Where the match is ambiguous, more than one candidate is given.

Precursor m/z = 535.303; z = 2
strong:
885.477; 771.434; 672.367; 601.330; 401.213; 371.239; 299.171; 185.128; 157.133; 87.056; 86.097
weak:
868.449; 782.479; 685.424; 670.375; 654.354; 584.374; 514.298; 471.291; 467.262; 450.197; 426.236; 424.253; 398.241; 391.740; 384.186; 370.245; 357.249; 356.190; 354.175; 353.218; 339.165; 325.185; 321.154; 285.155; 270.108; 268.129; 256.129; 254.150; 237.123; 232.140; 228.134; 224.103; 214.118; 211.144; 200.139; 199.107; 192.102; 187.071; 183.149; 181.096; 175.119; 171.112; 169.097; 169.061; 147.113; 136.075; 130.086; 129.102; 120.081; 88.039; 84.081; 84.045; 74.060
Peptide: ALNVASIPER
Reliability: confident
Calculated mass: 1068.5928 Da
Intensity explained: 73%
Cleavages seen: 7 of 9
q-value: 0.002
Protein: Glutamate dehydrogenase (SMACR_07546, A0A8S9A0U9)
Termini: one end was not made by the enzyme
Peak annotations:
mz,ion
175.12,y(1)
401.21,y(3)
514.30,y(4)
601.33,y(5)
672.37,y(6)
771.43,y(7)
885.48,y(8)
185.13,b(2)
299.17,b(3)
398.24,b(4)
384.19,y(3)-NH3
654.35,y(6)-H2O
868.45,y(8)-NH3
157.13,a(2)
370.25,a(4)
171.11,VA internal
183.15,IP-CO internal
200.14,LN-CO internal
211.14,IP internal
214.12,NV internal
228.13,LN internal
285.16,NVA internal
84.05,Imm-E-H2O
86.10,Imm-L/I
87.06,Imm-N

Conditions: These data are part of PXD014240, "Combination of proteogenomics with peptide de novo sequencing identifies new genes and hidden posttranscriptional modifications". The sample was prepared from Sordaria macrospora. Recorded for this sample: strain: R19027 (wild type); genotype: wild type; genome: PRJNA391581; material: mycelium; time: 7 days; medium: BMM liquid medium; method: trypsin digestion, pH 8. Peptides were generated by digestion with trypsin.